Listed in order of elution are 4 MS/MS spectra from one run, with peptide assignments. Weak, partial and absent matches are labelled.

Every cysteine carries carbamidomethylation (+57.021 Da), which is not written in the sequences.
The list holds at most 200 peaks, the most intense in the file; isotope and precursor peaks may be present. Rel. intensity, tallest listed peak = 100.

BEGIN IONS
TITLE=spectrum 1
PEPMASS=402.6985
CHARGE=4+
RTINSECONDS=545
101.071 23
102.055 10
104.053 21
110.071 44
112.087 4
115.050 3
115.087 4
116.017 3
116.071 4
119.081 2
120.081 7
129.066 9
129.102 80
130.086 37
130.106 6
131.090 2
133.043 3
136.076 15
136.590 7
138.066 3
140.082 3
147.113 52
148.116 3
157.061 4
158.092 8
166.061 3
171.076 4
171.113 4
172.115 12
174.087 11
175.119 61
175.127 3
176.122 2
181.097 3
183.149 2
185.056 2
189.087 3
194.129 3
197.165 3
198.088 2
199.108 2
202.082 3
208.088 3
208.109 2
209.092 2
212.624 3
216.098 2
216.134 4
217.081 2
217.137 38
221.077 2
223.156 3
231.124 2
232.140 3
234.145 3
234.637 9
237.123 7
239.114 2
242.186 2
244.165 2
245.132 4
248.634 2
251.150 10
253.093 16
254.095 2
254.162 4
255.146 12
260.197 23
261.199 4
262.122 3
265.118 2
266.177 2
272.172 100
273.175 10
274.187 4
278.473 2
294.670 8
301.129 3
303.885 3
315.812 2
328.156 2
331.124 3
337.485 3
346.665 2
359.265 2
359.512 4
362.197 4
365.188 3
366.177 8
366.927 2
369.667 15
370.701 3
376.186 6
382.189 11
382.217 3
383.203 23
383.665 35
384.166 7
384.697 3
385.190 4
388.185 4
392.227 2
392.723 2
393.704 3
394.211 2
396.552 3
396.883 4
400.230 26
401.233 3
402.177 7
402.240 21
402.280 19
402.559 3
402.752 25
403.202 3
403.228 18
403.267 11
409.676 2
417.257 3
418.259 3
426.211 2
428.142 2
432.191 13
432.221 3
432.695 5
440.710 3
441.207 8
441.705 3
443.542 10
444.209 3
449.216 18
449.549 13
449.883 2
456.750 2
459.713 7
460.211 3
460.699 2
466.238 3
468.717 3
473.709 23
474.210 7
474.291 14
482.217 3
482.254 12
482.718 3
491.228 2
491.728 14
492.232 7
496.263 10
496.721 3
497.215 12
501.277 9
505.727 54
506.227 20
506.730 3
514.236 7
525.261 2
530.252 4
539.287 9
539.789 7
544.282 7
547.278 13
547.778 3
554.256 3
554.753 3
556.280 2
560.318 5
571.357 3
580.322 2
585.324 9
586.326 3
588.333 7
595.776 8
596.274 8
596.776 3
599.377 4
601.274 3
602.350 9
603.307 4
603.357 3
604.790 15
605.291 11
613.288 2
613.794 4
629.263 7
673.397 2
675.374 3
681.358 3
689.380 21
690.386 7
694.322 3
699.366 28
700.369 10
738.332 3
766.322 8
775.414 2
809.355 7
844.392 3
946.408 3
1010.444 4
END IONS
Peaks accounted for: y1 +R at 175.12, y2 +P at 272.17, y2²⁺ at 136.59, y3 +Q at 400.23, y4 +T at 501.28, y9²⁺ at 556.28, y10²⁺ +D at 613.79, b2 +ML at 245.13, b3 +H at 382.19, b4 +D at 497.22, b7²⁺ +NRN at 441.21, b8 +E at 1010.44, b8²⁺ at 505.73, b8³⁺ at 337.49, b9²⁺ +P at 554.26, y1-NH3 at 158.09, y2-H2O at 254.16, y2-NH3 at 255.15, y3-H2O at 382.22, y3-NH3 at 383.20, y5-H2O at 580.32, y9-H2O²⁺ at 547.28, y10-H2O²⁺ at 604.79, b8-H2O²⁺ at 496.72, b10-H2O²⁺ at 595.78, a2 at 217.14, int LHD at 366.18, int NRNE at 514.24, imm Q at 101.07, imm E at 102.06, imm M at 104.05, imm H at 110.07, imm R-NH3 at 112.09, y1 13C at 176.12, y2 13C at 273.18, y3 13C at 401.23, b7²⁺ 13C at 441.71, b8²⁺ 13C at 506.23, b8²⁺ 13C2 at 506.73, y9-H2O²⁺ 13C at 547.78, b9²⁺ 13C at 554.75, b10-H2O²⁺ 13C at 596.27, b10-H2O²⁺ 13C2 at 596.78, y10-H2O²⁺ 13C at 605.29
Proposed peptide: MLHDNRNEPTQPR
Probability: 0.99
Precursor error: +0.9 ppm
Backbone bonds with an ion: 9 of 12
Taxon: Homo sapiens

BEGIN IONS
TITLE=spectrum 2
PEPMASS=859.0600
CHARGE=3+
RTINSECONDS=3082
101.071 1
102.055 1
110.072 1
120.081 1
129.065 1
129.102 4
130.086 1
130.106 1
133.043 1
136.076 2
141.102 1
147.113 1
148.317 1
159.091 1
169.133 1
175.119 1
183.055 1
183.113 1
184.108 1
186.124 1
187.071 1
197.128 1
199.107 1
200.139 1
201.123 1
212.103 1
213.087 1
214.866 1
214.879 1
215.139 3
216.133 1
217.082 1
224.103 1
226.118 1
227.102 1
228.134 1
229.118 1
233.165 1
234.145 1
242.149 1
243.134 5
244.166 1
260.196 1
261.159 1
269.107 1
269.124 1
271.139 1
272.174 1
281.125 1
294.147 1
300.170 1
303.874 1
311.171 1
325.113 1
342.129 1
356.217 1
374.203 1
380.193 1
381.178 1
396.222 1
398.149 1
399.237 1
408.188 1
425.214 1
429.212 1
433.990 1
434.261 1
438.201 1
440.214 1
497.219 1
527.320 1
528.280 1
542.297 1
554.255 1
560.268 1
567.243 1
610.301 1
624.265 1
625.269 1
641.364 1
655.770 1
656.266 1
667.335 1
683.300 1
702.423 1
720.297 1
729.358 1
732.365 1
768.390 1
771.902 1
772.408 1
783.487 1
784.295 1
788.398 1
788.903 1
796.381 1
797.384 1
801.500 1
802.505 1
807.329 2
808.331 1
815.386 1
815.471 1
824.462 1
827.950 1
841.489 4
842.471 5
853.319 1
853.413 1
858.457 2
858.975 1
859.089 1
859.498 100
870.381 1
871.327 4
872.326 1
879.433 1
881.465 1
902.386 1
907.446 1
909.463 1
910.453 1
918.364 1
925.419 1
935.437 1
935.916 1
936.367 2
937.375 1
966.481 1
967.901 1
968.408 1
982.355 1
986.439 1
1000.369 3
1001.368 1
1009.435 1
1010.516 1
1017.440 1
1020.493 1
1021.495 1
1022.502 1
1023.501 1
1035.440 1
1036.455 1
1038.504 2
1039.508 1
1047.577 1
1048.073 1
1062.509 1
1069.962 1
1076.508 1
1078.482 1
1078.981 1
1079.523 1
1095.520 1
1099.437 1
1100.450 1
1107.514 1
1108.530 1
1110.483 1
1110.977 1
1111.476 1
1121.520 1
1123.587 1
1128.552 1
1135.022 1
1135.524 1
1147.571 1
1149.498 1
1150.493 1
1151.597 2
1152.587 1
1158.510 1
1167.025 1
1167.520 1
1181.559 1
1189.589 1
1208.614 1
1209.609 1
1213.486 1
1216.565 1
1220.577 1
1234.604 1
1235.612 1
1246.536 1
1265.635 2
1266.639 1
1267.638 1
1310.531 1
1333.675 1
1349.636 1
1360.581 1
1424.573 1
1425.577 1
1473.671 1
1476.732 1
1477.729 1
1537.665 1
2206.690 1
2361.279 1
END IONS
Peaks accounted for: y1 +K at 147.11, y2 +M[+15.9949] at 294.15, y3 +S at 381.18, y4 +G at 438.20, y5 +E at 567.24, y6 +G at 624.27, y7 +C at 784.30, y8 +S at 871.33, y9 +E at 1000.37, y10 +V at 1099.44, y11 +N at 1213.49, y12 +P at 1310.53, y12²⁺ at 655.77, y14 +GG at 1424.57, y15 +I at 1537.67, y17²⁺ +HE at 902.39, y18²⁺ +M at 967.90, y19²⁺ +V at 1017.44, y20²⁺ +W at 1110.48, y21²⁺ +I at 1167.03, b2 +IE at 243.13, b3 +I at 356.22, b4 +W at 542.30, b5 +V at 641.36, b6 +M at 772.41, b7 +H at 909.46, b8 +E at 1038.50, b9 +I at 1151.60, b10 +G at 1208.61, b11 +G at 1265.64, b13 +PN at 1476.73, b14²⁺ +V at 788.40, y1-H2O at 129.10, y1-NH3 at 130.09, y4-CH4SO at 374.20, y6-CH4SO at 560.27, y7-CH4SO at 720.30, y8-CH4SO at 807.33, y8-H2O at 853.32, y9-CH4SO at 936.37, y9-H2O at 982.36, y10-CH4SO at 1035.44, y12-CH4SO at 1246.54, y14-CH4SO at 1360.58, y15-CH4SO at 1473.67, y17-CH4SO²⁺ at 870.38, y20-CH4SO²⁺ at 1078.48, y21-CH4SO²⁺ at 1135.02, y21-NH3²⁺ at 1158.51, b8-H2O at 1020.49, a2 at 215.14, a7 at 881.47, a8 at 1010.52, int PN-CO at 184.11, int GE at 187.07, int VE-CO at 201.12, int PN at 212.10, int ES at 217.08, int IGG at 228.13, int VE at 229.12, int MH at 269.11, int GPN at 269.12, int IW-CO at 272.17, int IW at 300.17, int PNV at 311.17, int HEI at 380.19, int MHE at 398.15, int IWV at 399.24, int EIW at 429.21, int PNVE at 440.21, int VMHE at 497.22, int EIWV at 528.28, int WVMH at 554.26, imm E at 102.06, imm H at 110.07, imm C(cam) at 133.04, imm W at 159.09, y1-H2O 13C at 130.11, y6 13C at 625.27, y12²⁺ 13C at 656.27, y8-CH4SO 13C at 808.33, y8 13C at 872.33, y9-CH4SO 13C at 937.38, y9 13C at 1001.37, b8-H2O 13C at 1021.50, b8-H2O 13C2 at 1022.50, b8 13C at 1039.51, y20-CH4SO²⁺ 13C at 1078.98, y10 13C at 1100.45, y20²⁺ 13C at 1110.98, y20²⁺ 13C2 at 1111.48, y21-CH4SO²⁺ 13C at 1135.52, y21²⁺ 13C at 1167.52, b10 13C at 1209.61, b11 13C at 1266.64, b11 13C2 at 1267.64, y14 13C at 1425.58, b13 13C at 1477.73
Proposed peptide: IEIWVMHEIGGPNVESCGEGSM[+15.9949]K
Probability: 0.99
Precursor error: +1.1 ppm
Backbone bonds with an ion: 21 of 22
Taxon: Homo sapiens

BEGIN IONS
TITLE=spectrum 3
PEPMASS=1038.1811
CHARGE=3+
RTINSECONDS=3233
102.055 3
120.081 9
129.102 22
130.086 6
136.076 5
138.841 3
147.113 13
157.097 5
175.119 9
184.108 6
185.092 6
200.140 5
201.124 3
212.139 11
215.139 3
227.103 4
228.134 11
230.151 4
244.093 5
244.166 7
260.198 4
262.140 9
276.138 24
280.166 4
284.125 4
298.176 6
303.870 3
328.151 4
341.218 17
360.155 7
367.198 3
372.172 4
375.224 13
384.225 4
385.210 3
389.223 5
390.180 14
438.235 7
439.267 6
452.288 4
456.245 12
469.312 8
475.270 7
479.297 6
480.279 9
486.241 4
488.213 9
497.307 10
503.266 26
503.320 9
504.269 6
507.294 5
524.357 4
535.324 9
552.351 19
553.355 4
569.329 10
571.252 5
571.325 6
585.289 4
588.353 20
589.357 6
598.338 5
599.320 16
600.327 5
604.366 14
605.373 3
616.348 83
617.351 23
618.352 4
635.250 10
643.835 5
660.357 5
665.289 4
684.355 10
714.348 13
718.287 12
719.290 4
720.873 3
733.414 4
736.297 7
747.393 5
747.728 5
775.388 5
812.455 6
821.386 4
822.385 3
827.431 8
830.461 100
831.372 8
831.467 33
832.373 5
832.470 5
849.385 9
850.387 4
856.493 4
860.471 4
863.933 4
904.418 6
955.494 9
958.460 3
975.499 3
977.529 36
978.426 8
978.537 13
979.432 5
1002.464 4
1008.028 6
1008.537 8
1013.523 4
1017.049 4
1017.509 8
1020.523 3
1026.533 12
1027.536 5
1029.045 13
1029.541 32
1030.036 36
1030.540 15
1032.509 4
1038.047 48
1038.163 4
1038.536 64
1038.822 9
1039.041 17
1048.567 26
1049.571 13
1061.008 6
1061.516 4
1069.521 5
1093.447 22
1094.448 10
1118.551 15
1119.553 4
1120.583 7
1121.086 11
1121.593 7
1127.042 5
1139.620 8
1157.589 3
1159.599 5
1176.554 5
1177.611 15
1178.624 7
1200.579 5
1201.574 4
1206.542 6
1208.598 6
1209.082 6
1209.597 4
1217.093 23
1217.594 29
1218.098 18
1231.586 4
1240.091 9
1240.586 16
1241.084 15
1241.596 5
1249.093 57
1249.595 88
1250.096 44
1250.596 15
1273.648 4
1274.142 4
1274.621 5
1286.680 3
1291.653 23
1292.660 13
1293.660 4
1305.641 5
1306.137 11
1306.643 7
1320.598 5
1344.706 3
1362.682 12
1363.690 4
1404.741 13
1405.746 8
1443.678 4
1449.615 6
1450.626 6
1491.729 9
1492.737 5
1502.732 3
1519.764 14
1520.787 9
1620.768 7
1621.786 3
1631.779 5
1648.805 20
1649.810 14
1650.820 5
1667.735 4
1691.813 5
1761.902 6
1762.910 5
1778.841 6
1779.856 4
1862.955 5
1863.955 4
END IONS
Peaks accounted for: y1 +K at 147.11, y2 +D at 262.14, y3 +L at 375.22, y4 +K at 503.32, y5 +T at 604.37, y6 +E at 733.41, y7 +P at 830.46, y8 +F at 977.53, y9 +A at 1048.57, y10 +E at 1177.61, y11 +N at 1291.65, y12 +L at 1404.74, y13 +D at 1519.76, y14 +E at 1648.81, y15 +I at 1761.90, y18²⁺ +QM[+15.9949]T at 1069.52, y19²⁺ +D at 1127.04, y21²⁺ +PF at 1249.09, y22²⁺ +I at 1305.64, b2 +M[+15.9949]K at 276.14, b3 +N at 390.18, b4 +L at 503.27, b5 +I at 616.35, b7 +PF at 860.47, b8 +D at 975.50, y1-H2O at 129.10, y1-NH3 at 130.09, y7-H2O at 812.46, y10-H2O at 1159.60, y11-H2O at 1273.65, y11-NH3 at 1274.62, y13-NH3 at 1502.73, y14-NH3 at 1631.78, y18-NH3²⁺ at 1061.01, y21-CH4SO²⁺ at 1217.09, y21-H2O²⁺ at 1240.09, y21-NH3²⁺ at 1240.59, b2-CH4SO at 212.14, b3-H2O at 372.17, b4-CH4SO at 439.27, b4-NH3 at 486.24, b5-CH4SO at 552.35, b5-H2O at 598.34, b5-NH3 at 599.32, a4 at 475.27, a5 at 588.35, a7 at 832.47, parent-NH3³⁺ at 1032.51, int NL-CO at 200.14, int TI at 215.14, int PE at 227.10, int NL at 228.13, int TK at 230.15, int DQ at 244.09, int PET at 328.15, int NLI at 341.22, int PFD at 360.16, int PETK at 456.25, int KNLI at 469.31, int PFDQ at 488.21, int PETKL at 569.33, int PFDQM[+15.9949] at 635.25, int PETKLD at 684.36, int PFDQM[+15.9949]T at 736.30, imm E at 102.06, imm F at 120.08, b4 13C at 504.27, b5-CH4SO 13C at 553.36, a5 13C at 589.36, b5-NH3 13C at 600.33, y5 13C at 605.37, b5 13C at 617.35, b5 13C2 at 618.35, y7 13C at 831.47, y8 13C at 978.54, y9 13C at 1049.57, y18-NH3²⁺ 13C at 1061.52, y10 13C at 1178.62, y21-CH4SO²⁺ 13C at 1217.59, y21-CH4SO²⁺ 13C2 at 1218.10, y21-NH3²⁺ 13C at 1241.08, y21-NH3²⁺ 13C2 at 1241.60, y21²⁺ 13C at 1249.60, y21²⁺ 13C2 at 1250.10, y21²⁺ 13C3 at 1250.60, y11 13C at 1292.66, y11 13C2 at 1293.66, y22²⁺ 13C at 1306.14, y22²⁺ 13C2 at 1306.64, y12 13C at 1405.75, y14 13C at 1649.81, y14 13C2 at 1650.82, y15 13C at 1762.91
Proposed peptide: M[+15.9949]KNLIPFDQM[+15.9949]TIEDLNEAFPETKLDK
Probability: 0.99
Precursor error: +2.3 ppm
Backbone bonds with an ion: 21 of 25
Taxon: Homo sapiens

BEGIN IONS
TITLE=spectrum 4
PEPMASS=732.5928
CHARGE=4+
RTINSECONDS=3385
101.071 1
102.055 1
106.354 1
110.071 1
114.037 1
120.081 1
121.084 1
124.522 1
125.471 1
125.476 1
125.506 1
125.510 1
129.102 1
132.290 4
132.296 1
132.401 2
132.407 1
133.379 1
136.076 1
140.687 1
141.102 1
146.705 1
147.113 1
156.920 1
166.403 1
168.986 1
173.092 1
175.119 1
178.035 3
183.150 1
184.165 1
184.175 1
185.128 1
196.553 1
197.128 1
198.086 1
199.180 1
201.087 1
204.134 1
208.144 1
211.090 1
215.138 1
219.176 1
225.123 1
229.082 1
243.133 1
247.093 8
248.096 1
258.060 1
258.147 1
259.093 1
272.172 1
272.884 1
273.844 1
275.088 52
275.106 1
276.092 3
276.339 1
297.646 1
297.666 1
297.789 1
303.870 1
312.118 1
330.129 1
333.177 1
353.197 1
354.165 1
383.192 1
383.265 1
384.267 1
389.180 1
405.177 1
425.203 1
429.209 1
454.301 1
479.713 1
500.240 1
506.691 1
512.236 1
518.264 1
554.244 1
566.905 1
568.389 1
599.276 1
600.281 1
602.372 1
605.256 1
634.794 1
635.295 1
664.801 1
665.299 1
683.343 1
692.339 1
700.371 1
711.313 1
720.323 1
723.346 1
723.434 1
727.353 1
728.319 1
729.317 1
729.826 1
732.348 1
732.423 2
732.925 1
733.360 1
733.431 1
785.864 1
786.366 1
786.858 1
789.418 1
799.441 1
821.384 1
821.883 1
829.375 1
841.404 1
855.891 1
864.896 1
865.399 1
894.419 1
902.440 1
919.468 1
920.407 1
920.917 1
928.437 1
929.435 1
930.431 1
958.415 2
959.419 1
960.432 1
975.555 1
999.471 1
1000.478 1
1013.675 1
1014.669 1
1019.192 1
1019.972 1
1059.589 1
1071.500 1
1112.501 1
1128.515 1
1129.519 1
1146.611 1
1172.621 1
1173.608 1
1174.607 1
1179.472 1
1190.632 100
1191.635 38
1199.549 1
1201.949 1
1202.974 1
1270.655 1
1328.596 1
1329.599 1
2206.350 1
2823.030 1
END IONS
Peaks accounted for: y1 +K at 147.11, y2 +G at 204.13, y3 +E at 333.18, y5 +HE at 599.28, y6 +E at 728.32, y7 +L at 841.40, y8 +S at 928.44, y9 +A at 999.47, y9²⁺ at 500.24, y10 +E at 1128.52, y12 +EA at 1328.60, y12²⁺ at 664.80, y13²⁺ +E at 729.32, y14²⁺ +L at 785.86, y15²⁺ +A at 821.38, b2 +[-17.0265]-QL at 225.12, b3 +E at 354.17, b4 +A at 425.20, b5 +E at 554.24, b7 +KM[+15.9949] at 829.38, b8 +E at 958.42, b8²⁺ at 479.71, b9 +L at 1071.50, b10 +Q at 1199.55, b15²⁺ at 864.90, y1-H2O at 129.10, y13-H2O²⁺ at 720.32, y17-NH3²⁺ at 920.41, b8-CH4SO at 894.42, b11-H2O²⁺ at 634.79, b11-NH3²⁺ at 635.30, b13-NH3²⁺ at 727.35, b15-H2O²⁺ at 855.89, a2 at 197.13, imm Q at 101.07, imm E at 102.06, imm H at 110.07, y12²⁺ 13C at 665.30, y14²⁺ 13C at 786.37, y15²⁺ 13C at 821.88, b15²⁺ 13C at 865.40, y17-NH3²⁺ 13C at 920.92, y8 13C at 929.44, y8 13C2 at 930.43, b8 13C at 959.42, y9 13C at 1000.48, y10 13C at 1129.52, y12 13C at 1329.60
Proposed peptide: [-17.0265]-QLEAEKM[+15.9949]ELQSALEEAEASLEHEEGK
Probability: 0.60

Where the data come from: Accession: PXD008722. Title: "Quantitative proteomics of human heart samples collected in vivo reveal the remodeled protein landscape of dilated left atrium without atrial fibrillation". Biological source: Homo sapiens. Experimental condition: material: right atrium biopsy; clinical group: mitral valve regurgitation; fraction: 8. Cleavage enzyme: trypsin. Fragmentation was carried out by HCD, with Q Exactive as the instrument.